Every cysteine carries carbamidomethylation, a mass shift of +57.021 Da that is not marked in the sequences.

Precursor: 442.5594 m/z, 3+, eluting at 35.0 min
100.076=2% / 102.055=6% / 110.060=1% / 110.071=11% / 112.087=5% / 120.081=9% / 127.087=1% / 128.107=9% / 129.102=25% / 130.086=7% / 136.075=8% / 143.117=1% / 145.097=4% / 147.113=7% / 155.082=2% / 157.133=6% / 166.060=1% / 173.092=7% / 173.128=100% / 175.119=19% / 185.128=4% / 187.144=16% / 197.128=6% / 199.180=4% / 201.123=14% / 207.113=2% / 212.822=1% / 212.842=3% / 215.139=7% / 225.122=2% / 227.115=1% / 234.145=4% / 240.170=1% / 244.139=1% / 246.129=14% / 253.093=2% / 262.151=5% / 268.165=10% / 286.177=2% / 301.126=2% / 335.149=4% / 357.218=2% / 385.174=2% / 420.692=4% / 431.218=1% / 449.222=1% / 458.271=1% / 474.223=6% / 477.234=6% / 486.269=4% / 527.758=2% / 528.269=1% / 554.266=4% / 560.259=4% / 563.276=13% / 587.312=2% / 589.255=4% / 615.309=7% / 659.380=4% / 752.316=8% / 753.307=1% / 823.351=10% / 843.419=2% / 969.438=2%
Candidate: SLATLAYDCRR
Confidence in the match: very strong, 99%
Other candidates: none in contention
Mods: only the fixed ones
Formula: C55H92N18O18S
Theoretical neutral mass: 1324.6558 Da
Intensity explained: 66%
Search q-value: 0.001
Precursor neutral mass: 1324.656 Da
Ion assignments:
100.076=2% "?" / 102.055=6% "?" / 110.060=1% "?" / 110.071=11% "?" / 112.087=5% "imm. R-NH3" / 120.081=9% "?" / 127.087=1% "?" / 128.107=9% "?" / 129.102=25% "?" / 130.086=7% "?" / 136.075=8% "imm. Y" / 143.117=1% "?" / 145.097=4% "internal AT-CO" / 147.113=7% "?" / 155.082=2% "internal AT-H2O" / 157.133=6% "internal LA-CO" / 166.060=1% "?" / 173.092=7% "internal AT" / 173.128=100% "a2+" / 175.119=19% "y1+" / 185.128=4% "internal LA" / 187.144=16% "internal TL-CO" / 197.128=6% "internal TL-H2O" / 199.180=4% "?" / 201.123=14% "b2+" / 207.113=2% "?" / 212.822=1% "?" / 212.842=3% "?" / 215.139=7% "internal TL" / 225.122=2% "?" / 227.115=1% "?" / 234.145=4% "?" / 240.170=1% "?" / 244.139=1% "?" / 246.129=14% "y3++" / 253.093=2% "?" / 262.151=5% "?" / 268.165=10% "internal LAT-H2O" / 286.177=2% "internal LAT" / 301.126=2% "?" / 335.149=4% "?" / 357.218=2% "?" / 385.174=2% "y5++" / 420.692=4% "y6++" / 431.218=1% "?" / 449.222=1% "?" / 458.271=1% "?" / 474.223=6% "y3-NH3+" / 477.234=6% "y7++" / 486.269=4% "?" / 527.758=2% "y8++" / 528.269=1% "?" / 554.266=4% "y9-H2O++" / 560.259=4% "?" / 563.276=13% "y9++" / 587.312=2% "?" / 589.255=4% "y4-NH3+" / 615.309=7% "?" / 659.380=4% "?" / 752.316=8% "y5-NH3+" / 753.307=1% "?" / 823.351=10% "y6-NH3+" / 843.419=2% "?" / 969.438=2% "?"

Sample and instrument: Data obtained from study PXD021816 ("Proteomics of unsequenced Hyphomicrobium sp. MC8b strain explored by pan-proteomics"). The sample was sourced from Hyphomicrobium sp. MC8b. Recorded for this sample: strain: MC8b; material: cells; medium: mineral minimal medium; time: exponential phase; genome: PRJEB40967. Digestion protease: trypsin. The instrument in this experiment was Q Exactive HF.